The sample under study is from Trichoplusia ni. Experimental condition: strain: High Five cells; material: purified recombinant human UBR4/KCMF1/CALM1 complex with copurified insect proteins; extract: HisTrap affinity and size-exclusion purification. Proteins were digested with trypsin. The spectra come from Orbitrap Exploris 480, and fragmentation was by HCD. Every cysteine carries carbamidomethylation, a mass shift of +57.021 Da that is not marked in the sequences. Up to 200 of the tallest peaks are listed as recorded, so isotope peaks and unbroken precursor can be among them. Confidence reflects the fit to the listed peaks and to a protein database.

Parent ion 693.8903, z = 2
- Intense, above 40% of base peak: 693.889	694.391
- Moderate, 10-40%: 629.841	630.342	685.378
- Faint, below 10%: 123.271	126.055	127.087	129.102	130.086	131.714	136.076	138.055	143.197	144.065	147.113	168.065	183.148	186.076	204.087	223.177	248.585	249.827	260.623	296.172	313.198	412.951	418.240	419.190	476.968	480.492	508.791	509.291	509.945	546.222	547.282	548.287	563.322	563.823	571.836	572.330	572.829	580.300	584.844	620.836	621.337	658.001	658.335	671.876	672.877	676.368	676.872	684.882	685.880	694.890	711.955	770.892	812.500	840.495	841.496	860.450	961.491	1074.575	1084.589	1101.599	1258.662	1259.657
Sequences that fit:
#1 GVRLTIAEERDK: 0.99
Precursor mass error: +2.4 ppm | Cleavages seen: 7 of 11 | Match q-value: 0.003 | Protein: 40S ribosomal protein S4 (LOC113495374, A0A7E5VNH5) | Residues: 243-254 | Protein's organism: Trichoplusia ni | Order taken from the database: G1-R3, I6-E8
Identified fragments: {"129.102": "a2+", "130.086": "y1-NH3+", "147.113": "y1+", "296.172": "b3-NH3+", "313.198": "b3+", "418.240": "y3+", "547.282": "y4+", "548.287": "y4+ 13C", "563.322": "b10++", "563.823": "b10++ 13C", "620.836": "b11++", "621.337": "b11++ 13C", "684.882": "parent-H2O++", "685.378": "parent-NH3++", "685.880": "parent-NH3++ 13C", "693.889": "parent++", "694.391": "parent++ 13C", "694.890": "parent++ 13C2", "812.500": "a8+", "840.495": "b8+", "841.496": "b8+ 13C", "860.450": "y7+", "961.491": "y8+", "1074.575": "y9+"}